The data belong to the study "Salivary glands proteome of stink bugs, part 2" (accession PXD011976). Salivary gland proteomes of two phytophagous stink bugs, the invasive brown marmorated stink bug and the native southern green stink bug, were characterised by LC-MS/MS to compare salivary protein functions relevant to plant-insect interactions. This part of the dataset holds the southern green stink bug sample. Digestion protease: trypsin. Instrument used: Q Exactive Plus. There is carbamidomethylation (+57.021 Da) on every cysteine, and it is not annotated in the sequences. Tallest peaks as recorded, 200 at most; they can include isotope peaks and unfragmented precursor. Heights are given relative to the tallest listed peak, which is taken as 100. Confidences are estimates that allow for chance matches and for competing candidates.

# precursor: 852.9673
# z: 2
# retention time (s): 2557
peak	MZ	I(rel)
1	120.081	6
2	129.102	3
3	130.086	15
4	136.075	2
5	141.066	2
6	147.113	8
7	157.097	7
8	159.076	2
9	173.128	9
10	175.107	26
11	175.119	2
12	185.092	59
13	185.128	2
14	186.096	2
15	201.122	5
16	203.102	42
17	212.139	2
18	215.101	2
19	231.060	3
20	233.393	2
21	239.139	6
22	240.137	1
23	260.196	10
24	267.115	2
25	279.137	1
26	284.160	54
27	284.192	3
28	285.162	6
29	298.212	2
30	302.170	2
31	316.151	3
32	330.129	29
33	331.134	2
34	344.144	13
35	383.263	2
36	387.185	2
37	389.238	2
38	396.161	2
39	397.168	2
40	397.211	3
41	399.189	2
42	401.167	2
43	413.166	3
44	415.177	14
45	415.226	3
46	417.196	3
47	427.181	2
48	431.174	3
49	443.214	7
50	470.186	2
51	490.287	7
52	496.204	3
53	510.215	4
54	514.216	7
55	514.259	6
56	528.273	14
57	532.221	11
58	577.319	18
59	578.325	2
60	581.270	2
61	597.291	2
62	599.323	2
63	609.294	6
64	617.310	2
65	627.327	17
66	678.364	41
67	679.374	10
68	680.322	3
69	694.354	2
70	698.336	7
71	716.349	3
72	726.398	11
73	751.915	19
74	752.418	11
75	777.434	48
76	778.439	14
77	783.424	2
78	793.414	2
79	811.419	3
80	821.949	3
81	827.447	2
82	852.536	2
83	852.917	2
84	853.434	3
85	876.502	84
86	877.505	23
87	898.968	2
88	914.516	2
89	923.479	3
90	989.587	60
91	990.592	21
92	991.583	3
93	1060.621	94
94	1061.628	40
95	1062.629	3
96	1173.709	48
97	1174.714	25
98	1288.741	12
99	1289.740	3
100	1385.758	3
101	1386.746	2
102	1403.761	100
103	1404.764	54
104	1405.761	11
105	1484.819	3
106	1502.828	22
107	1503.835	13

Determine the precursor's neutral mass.
The value is 1703.920 Da, the product of (m/z − 1.00728) and 2.

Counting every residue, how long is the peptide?
Its length is 16 residues.

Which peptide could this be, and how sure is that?
TTVN(deam)DIAIVVTSTEIK
Assignment confidence: 99%

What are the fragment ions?
y1-H2O (129.102) | y1-NH3 (130.086) | y1 (147.113) | internal TV-CO (173.128) | a2 (175.107) | b2-H2O (185.092) | internal IA (185.128) | b2-H2O isotope (186.096) | internal TV (201.122) | b2 (203.102) | internal VN(deam) (215.101) | internal N(deam)D (231.060) | y2 (260.196) | b3-H2O (284.160) | b3-H2O isotope (285.162) | internal IAI (298.212) | b3 (302.170) | internal TVN(deam) (316.151) | internal VN(deam)D (330.129) | internal VN(deam)D isotope (331.134) | internal N(deam)DI (344.144) | internal AIVV (383.263) | y3 (389.238) | b4-H2O (399.189) | b4 (417.196) | internal TVN(deam)D (431.174) | internal VN(deam)DI (443.214) | y4 (490.287) | b5-H2O (514.216) | b5 (532.221) | y5 (577.319) | y5 isotope (578.325) | y6 (678.364) | b7-H2O (698.336) | b7 (716.349) | y14^2+ (751.915) | y14^2+ isotope (752.418) | y7 (777.434) | y7 isotope (778.439) | b8-H2O (811.419) | y8 (876.502) | y8 isotope (877.505) | y9 (989.587) | y9 isotope (990.592) | y10 (1060.621) | y10 isotope (1061.628) | y10 2nd isotope (1062.629) | y11 (1173.709) | y11 isotope (1174.714) | y12 (1288.741) | y12 isotope (1289.740) | y13-H2O (1385.758) | y13 (1403.761) | y13 isotope (1404.764) | y13 2nd isotope (1405.761) | y14-H2O (1484.819) | y14 (1502.828) | y14 isotope (1503.835)